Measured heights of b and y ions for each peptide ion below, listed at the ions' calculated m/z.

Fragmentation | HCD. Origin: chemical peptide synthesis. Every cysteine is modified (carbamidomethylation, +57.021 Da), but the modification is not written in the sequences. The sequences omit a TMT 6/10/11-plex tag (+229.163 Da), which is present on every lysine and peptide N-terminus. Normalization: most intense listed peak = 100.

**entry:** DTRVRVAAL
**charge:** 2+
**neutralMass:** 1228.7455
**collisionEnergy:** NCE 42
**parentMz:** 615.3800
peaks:
132.102 ... 12 y1
203.139 ... 12 y2
274.176 ... 2 y3
345.197 ... 45 b1
392.761 ... 2 y7++
429.261 ... 11 b5++
443.285 ... 100 y8++
446.245 ... 5 b2
478.796 ... 5 b6++
514.314 ... 10 b7++
549.833 ... 20 b8++
602.346 ... 2 b3
628.414 ... 12 y6
701.414 ... 2 b4
784.515 ... 2 y7
857.515 ... 1 b5
885.563 ... 14 y8

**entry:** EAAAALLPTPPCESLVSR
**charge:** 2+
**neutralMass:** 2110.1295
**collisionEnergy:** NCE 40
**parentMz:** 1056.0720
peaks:
175.119 ... 10 y1
262.151 ... 4 y2
359.213 ... 34 b1
361.219 ... 3 y3
430.250 ... 33 b2
474.303 ... 4 y4
501.287 ... 51 b3
522.761 ... 3 y9++
561.336 ... 17 y5
572.324 ... 73 b4
643.361 ... 100 b5
690.378 ... 4 y6
756.445 ... 60 b6
850.409 ... 2 y7
869.529 ... 22 b7
947.461 ... 6 y8
1044.514 ... 28 y9
1067.630 ... 2 b9
1145.562 ... 4 y10
1242.615 ... 55 y11
1355.699 ... 13 y12
1468.783 ... 9 y13
1539.820 ... 7 y14
1610.857 ... 5 y15
1681.894 ... 4 y16
1752.931 ... 4 y17

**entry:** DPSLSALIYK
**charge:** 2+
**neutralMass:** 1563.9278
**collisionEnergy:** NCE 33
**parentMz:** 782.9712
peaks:
345.197 ... 100 b1
376.276 ... 30 y1
442.250 ... 2 b2
529.282 ... 7 b3
539.339 ... 39 y2
610.876 ... 2 y9++
642.366 ... 13 b4
652.423 ... 20 y3
729.398 ... 10 b5
765.507 ... 14 y4
800.435 ... 19 b6
836.544 ... 10 y5
913.519 ... 24 b7
923.576 ... 19 y6
1026.603 ... 19 b8
1036.660 ... 4 y7
1123.692 ... 2 y8
1189.667 ... 7 b9
1220.745 ... 45 y9

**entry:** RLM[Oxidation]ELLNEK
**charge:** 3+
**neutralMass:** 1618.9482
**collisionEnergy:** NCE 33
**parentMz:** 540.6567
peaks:
193.639 ... 3 b1++
250.181 ... 1 b2++
310.184 ... 2 y3++
323.699 ... 4 b3++
366.726 ... 2 y4++
376.276 ... 47 y1
386.271 ... 2 b1
388.220 ... 36 b4++
444.762 ... 27 b5++
501.304 ... 22 b6++
505.318 ... 51 y2
558.326 ... 12 b7++
619.361 ... 100 y3
622.847 ... 10 b8++
732.445 ... 61 y4
775.433 ... 4 b4
845.529 ... 14 y5
888.517 ... 4 b5
974.572 ... 2 y6
1001.602 ... 2 b6
1244.687 ... 2 b8

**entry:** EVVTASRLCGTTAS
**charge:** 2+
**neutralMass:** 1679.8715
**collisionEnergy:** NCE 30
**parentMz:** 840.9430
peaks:
359.213 ... 70 b1
458.281 ... 46 b2
486.787 ... 13 b7++
557.350 ... 36 b3
623.345 ... 15 b9++
651.856 ... 5 b10++
658.397 ... 15 b4
702.379 ... 21 b11++
709.319 ... 6 y7
729.434 ... 14 b5
752.903 ... 48 b12++
788.422 ... 100 b13++
952.452 ... 11 y9
972.568 ... 6 b7
1023.489 ... 17 y10
1085.652 ... 5 b8
1124.536 ... 52 y11
1223.605 ... 54 y12
1322.673 ... 47 y13
1403.751 ... 7 b11

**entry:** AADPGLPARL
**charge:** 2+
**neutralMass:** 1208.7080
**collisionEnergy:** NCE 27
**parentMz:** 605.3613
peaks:
301.207 ... 2 b1
372.244 ... 1 b2
456.293 ... 1 y4
487.271 ... 100 b3
539.814 ... 4 b9++
723.451 ... 49 y7
754.430 ... 2 b6

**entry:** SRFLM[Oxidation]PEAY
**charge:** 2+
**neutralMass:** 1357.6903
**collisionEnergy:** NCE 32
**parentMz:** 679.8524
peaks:
182.081 ... 38 y1
253.118 ... 22 y2
317.202 ... 5 b1
367.232 ... 11 b4++
440.749 ... 33 b5++
473.303 ... 12 b2
479.214 ... 44 y4
489.276 ... 5 b6++
553.797 ... 100 b7++
589.315 ... 45 b8++
620.372 ... 6 b3
626.249 ... 5 y5
733.456 ... 22 b4
880.491 ... 31 b5
1106.587 ... 8 b7

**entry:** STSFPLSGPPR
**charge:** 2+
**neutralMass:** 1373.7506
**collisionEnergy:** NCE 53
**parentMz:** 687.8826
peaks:
175.119 ... 33 y1
272.172 ... 11 y2
317.202 ... 37 b1
369.224 ... 15 y3
418.250 ... 39 b2
426.246 ... 13 y4
505.282 ... 100 b3
513.278 ... 10 y5
652.350 ... 61 b4
723.415 ... 11 y7
749.403 ... 3 b5
862.487 ... 3 b6

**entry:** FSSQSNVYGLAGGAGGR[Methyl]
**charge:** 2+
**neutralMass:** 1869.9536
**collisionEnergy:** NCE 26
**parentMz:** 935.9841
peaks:
189.135 ... 24 y1
303.178 ... 22 y3
377.239 ... 89 b1
431.236 ... 22 y5
464.271 ... 38 b2
488.258 ... 49 y6
551.303 ... 27 b3
559.295 ... 51 y7
672.379 ... 22 y8
679.361 ... 55 b4
729.400 ... 41 y9
766.393 ... 25 b5
880.436 ... 45 b6
892.464 ... 100 y10
979.505 ... 87 b7
991.532 ... 19 y11
1142.568 ... 48 b8
1192.607 ... 49 y13
1199.589 ... 26 b9
1312.673 ... 38 b10
1383.711 ... 45 b11
1407.698 ... 24 y15
1494.729 ... 56 y16